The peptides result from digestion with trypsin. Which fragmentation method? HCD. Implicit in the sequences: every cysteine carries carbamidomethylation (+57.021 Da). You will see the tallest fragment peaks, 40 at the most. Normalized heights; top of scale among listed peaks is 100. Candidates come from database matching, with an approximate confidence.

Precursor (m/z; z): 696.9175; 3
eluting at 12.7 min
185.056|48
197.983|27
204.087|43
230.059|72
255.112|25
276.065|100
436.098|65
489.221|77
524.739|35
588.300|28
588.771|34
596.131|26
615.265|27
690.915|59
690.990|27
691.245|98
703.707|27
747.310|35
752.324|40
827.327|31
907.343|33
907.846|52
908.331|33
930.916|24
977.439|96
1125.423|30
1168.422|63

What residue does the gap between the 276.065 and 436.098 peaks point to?
Measured gap 160.033 versus residue mass 160.031: a match to cysteine (C) with carbamidomethylation.

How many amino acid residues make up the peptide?
The peptide has 17 residues.

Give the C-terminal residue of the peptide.
K, that is, lysine.

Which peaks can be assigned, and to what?
- 615.265: y5
- 752.324: y6
- 977.439: y8
- 489.221: y8^2
- 524.739: y9^2
- 588.771: y10^2
- 747.310: y13^2
- 827.327: y14^2
- 907.343: y15^2
- 276.065: b2
- 436.098: b3
- 596.131: b4
- 690.915: prec-H2O^3
- 691.245: prec-NH3^3
- 907.846: y15^2 M+1

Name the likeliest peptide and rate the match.
CDCCSDDQAPQHGCNHK
Chance of being right: 0.99
Could also be: none

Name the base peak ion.
Identity of m/z 276.065: b2 - the first 2 residues (CD), charge 1+.

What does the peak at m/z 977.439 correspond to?
The peak at m/z 977.439 belongs to y8, i.e. the last 8 residues (PQHGCNHK), charge 1+.

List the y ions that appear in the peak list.
y5, y6, y8, y9, y10, y13, y14 and y15.

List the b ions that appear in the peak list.
b2, b3 and b4.